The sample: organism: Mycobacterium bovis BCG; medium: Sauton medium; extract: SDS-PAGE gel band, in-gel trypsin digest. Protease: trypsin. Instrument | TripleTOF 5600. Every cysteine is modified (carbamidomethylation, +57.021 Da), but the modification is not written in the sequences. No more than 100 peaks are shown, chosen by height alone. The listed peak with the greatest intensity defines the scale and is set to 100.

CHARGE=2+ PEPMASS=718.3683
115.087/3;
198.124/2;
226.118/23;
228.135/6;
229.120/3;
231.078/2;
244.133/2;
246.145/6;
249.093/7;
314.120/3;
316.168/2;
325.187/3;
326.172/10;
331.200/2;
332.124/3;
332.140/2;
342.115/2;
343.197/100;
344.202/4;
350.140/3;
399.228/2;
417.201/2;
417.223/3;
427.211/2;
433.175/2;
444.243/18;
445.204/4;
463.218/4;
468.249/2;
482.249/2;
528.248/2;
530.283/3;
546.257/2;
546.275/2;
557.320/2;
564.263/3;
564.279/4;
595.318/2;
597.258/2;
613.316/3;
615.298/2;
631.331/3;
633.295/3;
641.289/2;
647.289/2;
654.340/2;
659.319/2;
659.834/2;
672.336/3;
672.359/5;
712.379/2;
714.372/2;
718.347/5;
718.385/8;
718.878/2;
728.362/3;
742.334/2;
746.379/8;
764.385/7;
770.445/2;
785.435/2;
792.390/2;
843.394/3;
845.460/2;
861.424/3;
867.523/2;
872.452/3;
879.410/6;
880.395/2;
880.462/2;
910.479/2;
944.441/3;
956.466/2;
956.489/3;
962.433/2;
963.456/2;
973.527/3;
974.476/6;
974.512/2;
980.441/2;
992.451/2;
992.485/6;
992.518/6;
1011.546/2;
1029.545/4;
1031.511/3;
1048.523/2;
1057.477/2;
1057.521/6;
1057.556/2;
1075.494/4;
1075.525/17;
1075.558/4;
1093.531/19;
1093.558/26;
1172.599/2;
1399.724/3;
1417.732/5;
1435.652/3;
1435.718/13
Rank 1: M[Oxidation]TTITSLDLTPQV
Confidence: 99%
PTMs: oxidation on M1
Chemical formula: C61H106N14O23S
Calculated monoisotopic mass: 1434.7276 Da
Explained intensity: 66%
Cleavages seen: 10 of 12
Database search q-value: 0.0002
Order not fixed by the main ion series: M1-T2, Q12-V13
Explained peaks:
m/z 343.197: y3
m/z 1093.558: b10
m/z 226.118: internal-PQ
m/z 444.243: y4
m/z 1075.525: b10-18
m/z 1435.718: precursor
m/z 326.172: y3-17
m/z 746.379: b7-18
m/z 764.385: b7
m/z 249.093: b2
m/z 992.485: b9
m/z 879.410: b8
m/z 974.476: b9-18
m/z 246.145: y2
m/z 228.135: y2-18
m/z 672.359: y6
m/z 445.204: b4-18
m/z 344.202: y3 M+1
m/z 1029.545: b10-64
m/z 463.218: b4
m/z 633.295: b6-18
m/z 861.424: b8-18
m/z 332.124: b3-18
m/z 229.120: y2-17
m/z 564.263: b5
m/z 325.187: y3-18
m/z 973.527: y9
m/z 872.452: y8
m/z 956.489: y9-17
m/z 350.140: b3
m/z 417.201: internal-TSLD
m/z 1172.599: b11-18
m/z 557.320: y5
m/z 198.124: internal-PQ-28
m/z 399.228: b4-64
m/z 546.257: b5-18
m/z 785.435: y7
m/z 231.078: b2-18
m/z 427.211: y4-17
m/z 654.340: y6-18